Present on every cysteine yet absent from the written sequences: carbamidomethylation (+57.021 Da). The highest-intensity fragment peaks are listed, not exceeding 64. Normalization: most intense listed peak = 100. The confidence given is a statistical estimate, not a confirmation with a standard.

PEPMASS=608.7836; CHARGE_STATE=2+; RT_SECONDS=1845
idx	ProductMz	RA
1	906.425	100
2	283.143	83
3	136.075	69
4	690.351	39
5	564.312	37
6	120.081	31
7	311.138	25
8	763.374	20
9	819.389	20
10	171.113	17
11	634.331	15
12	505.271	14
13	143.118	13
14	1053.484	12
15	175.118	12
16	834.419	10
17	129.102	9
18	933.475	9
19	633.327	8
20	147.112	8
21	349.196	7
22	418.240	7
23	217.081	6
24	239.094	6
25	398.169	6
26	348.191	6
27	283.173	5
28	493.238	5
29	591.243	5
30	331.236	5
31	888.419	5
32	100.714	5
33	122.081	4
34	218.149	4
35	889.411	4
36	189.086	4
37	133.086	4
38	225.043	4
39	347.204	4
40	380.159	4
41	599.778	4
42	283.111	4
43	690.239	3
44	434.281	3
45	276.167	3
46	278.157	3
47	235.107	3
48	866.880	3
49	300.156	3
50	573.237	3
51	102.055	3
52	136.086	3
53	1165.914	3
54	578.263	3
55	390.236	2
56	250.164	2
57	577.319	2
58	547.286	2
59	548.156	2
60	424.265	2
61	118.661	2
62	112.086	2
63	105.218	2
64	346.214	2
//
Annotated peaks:
* 906.425 = y9+
* 283.143 = a2+
* 136.075 = imm. Y
* 690.351 = y7+
* 120.081 = imm. F
* 311.138 = b2+
* 819.389 = y8+
* 505.271 = y5+
* 1053.484 = y10+
* 175.118 = y1+
* 633.327 = y6+
* 418.240 = y4+
* 217.081 = int(SE)
* 398.169 = b3+
* 888.419 = y9-H2O+
* 189.086 = int(SE-CO)
* 347.204 = y3+
* 380.159 = b3-H2O+
* 599.778 = parent-H2O++
* 276.167 = y2+
* 235.107 = int(FS)
* 102.055 = imm. E
* 112.086 = imm. R-NH3
Best candidate: YFSEGQSAATR
Confidence: near certain
Close rivals: none
Modifications: none | Formula: C52H77N15O19 | Theoretical neutral mass: 1215.5520 Da | Error: +0.5 ppm | Matched intensity: 65% | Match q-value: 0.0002

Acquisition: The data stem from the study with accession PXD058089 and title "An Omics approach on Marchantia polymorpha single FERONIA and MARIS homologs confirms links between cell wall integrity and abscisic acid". organism=Marchantia polymorpha. Sample conditions: run type: fraction series; material: thallus with rhizoids; pooled conditions: Tak-1, Tak-2, Mpfer-1, Mpmri-1; extract: strong cation exchange fractionation; fraction: SCX fraction 6. Proteolysis was carried out with trypsin. The fragmentation method was HCD, and the measurements were made on Q Exactive Plus.